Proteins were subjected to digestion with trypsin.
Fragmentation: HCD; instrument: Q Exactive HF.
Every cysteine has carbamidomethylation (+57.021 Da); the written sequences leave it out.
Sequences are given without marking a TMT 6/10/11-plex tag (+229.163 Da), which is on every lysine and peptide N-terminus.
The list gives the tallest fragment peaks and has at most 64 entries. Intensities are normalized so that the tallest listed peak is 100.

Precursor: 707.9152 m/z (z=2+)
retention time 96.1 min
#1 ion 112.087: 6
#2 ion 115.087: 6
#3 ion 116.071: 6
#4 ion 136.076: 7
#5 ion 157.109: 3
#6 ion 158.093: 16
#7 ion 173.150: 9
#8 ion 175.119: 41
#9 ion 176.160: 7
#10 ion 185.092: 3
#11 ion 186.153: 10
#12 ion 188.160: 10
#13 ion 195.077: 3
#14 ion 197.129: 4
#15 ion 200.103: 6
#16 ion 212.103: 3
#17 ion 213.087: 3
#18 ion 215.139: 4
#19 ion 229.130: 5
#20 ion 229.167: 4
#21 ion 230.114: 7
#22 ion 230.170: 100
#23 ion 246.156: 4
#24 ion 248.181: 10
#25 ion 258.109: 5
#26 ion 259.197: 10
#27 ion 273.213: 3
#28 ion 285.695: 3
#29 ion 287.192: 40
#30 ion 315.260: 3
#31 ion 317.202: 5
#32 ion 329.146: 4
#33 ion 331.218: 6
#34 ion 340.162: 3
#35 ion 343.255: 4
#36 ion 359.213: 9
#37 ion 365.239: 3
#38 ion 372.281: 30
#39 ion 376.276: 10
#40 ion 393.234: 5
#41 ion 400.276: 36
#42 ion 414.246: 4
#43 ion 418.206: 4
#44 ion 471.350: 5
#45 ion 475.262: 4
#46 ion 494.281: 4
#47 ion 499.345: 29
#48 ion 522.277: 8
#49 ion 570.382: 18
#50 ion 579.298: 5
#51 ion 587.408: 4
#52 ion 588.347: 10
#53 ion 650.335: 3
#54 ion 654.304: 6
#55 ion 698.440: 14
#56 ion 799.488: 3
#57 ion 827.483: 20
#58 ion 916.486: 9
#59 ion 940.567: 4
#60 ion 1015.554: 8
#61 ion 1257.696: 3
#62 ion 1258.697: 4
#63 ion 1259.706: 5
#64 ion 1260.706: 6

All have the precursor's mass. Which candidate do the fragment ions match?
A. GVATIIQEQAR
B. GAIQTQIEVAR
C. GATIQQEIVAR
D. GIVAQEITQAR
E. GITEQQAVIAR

D. Count the b and y ions that match: 3 for A, 3 for B, 3 for C, 13 for D and 6 for E.

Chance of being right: 99%
Fragment annotation: immonium R-NH3 at 112.087 | y1-H2O at 157.109 | y1-NH3 at 158.093 | y1 at 175.119 | internal-IT-H2O at 197.129 | internal-AQ at 200.103 | internal-TQ-H2O at 212.103 | internal-IT at 215.139 | y2-NH3 at 229.130 | internal-TQ at 230.114 | tag ion at 230.170 | y2 at 246.156 | internal-QE at 258.109 | a1 at 259.197 | b1 at 287.192 | internal-AQE at 329.146 | a2 at 372.281 | b2 at 400.276 | a3 at 471.350 | y4 at 475.262 | b3 at 499.345 | b4 at 570.382 | y5 at 588.347 | b5 at 698.440 | a6 at 799.488 | b6 at 827.483 | y8 at 916.486 | b7 at 940.567 | y9 at 1015.554